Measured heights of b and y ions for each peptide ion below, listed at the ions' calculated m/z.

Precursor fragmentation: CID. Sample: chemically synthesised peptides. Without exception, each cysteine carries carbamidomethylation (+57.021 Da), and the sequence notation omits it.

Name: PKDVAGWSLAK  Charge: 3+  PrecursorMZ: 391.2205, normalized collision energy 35
147.113  9.3 y1, 171.095  2.9 b3++, 209.637  7.1 y4++, 218.150  8.9 y2, 220.629  0.5 b4++
226.155  5.1 b2, 256.147  16.9 b5++, 284.658  2.4 b6++, 302.676  21.9 y5++, 331.187  38.7 y6++
331.234  38.7 y3, 341.182  4.7 b3, 366.706  13.5 y7++, 377.698  49.9 b7++, 416.240  1.3 y8++
418.266  100.0 y4, 421.214  8.9 b8++, 440.250  7.0 b4, 511.287  20.7 b5, 513.274  10.1 b10++
537.801  15.2 y10++, 568.309  13.0 b6, 604.345  22.2 y5, 661.367  64.0 y6, 732.404  2.3 y7
754.388  2.8 b7, 831.472  0.1 y8, 841.420  1.2 b8, 954.504  0.3 b9

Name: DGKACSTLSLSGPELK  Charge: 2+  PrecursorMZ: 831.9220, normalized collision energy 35
260.197  4.0 y2, 301.151  4.5 b3, 372.188  13.0 b4, 389.239  1.8 y3, 417.195  1.6 b8++
472.277  1.9 y9++, 486.292  10.7 y4, 517.253  0.8 b10++, 532.218  16.8 b5, 543.314  23.0 y5
566.316  0.9 y11++, 589.280  3.5 b12++, 619.250  6.0 b6, 630.346  43.6 y6, 646.332  1.7 y12++
702.327  6.6 b14++, 720.298  6.9 b7, 743.430  21.9 y7, 745.898  28.1 y14++, 758.869  7.4 b15++
774.409  100.0 y15++, 920.414  5.3 b9, 943.546  20.3 y9, 1033.498  14.9 b10, 1044.594  19.8 y10
1120.530  12.5 b11, 1131.626  32.0 y11, 1177.552  7.3 b12, 1274.604  4.1 b13, 1291.656  40.0 y12
1362.693  39.8 y13, 1403.647  9.9 b14, 1516.731  6.0 b15

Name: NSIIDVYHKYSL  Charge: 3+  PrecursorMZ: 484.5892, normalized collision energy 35
202.082  7.7 b2, 219.134  0.7 y2, 315.166  11.5 b3, 324.179  2.3 y5++, 382.197  0.3 y3
405.711  1.7 y6++, 428.250  2.7 b4, 455.245  15.5 y7++, 510.292  0.9 y4, 512.759  15.9 y8++
543.277  0.8 b5, 569.301  100.0 y9++, 617.317  0.3 b10++, 625.843  55.1 y10++, 642.346  0.3 b6
647.351  1.5 y5, 660.833  7.1 b11++, 669.359  10.2 y11++, 805.409  0.1 b7, 810.414  0.4 y6
909.483  0.1 y7, 1024.510  0.2 y8, 1137.594  0.1 y9

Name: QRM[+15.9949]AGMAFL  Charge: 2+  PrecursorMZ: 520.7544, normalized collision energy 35
252.123  0.2 b4++, 279.170  26.7 y2, 285.167  1.4 b2, 346.154  0.5 b6++, 350.207  11.1 y3
381.673  9.9 b7++, 432.202  6.3 b3, 455.207  100.0 b8++, 456.725  1.9 y8++, 481.248  1.9 y4
503.239  12.3 b4, 538.269  1.4 y5, 560.261  1.7 b5, 609.307  1.3 y6, 691.301  12.8 b6
756.342  1.3 y7, 762.339  33.6 b7, 909.407  6.8 b8

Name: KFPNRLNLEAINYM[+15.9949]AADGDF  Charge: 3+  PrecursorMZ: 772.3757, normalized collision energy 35
276.171  2.8 b2, 281.113  3.7 y2, 322.187  13.5 b5++, 338.135  8.2 y3, 373.223  2.3 b3
453.162  14.1 y4, 487.266  3.1 b4, 492.293  1.8 b8++, 524.199  14.2 y5, 556.814  16.5 b9++
592.333  18.7 b10++, 595.236  20.2 y6, 643.367  9.4 b5, 648.875  51.9 b11++, 705.896  29.3 b12++
742.271  24.3 y7, 756.452  2.2 b6, 860.946  72.6 b14++, 870.494  4.6 b7, 896.464  45.9 b15++
905.335  11.8 y8, 983.578  3.2 b8, 989.496  70.8 b17++, 1018.007  38.3 b18++, 1019.378  36.4 y9
1020.478  17.2 y18++, 1075.520  100.0 b19++, 1112.621  1.9 b9, 1132.462  25.1 y10, 1183.658  0.9 b10
1203.499  5.5 y11, 1445.625  0.5 y13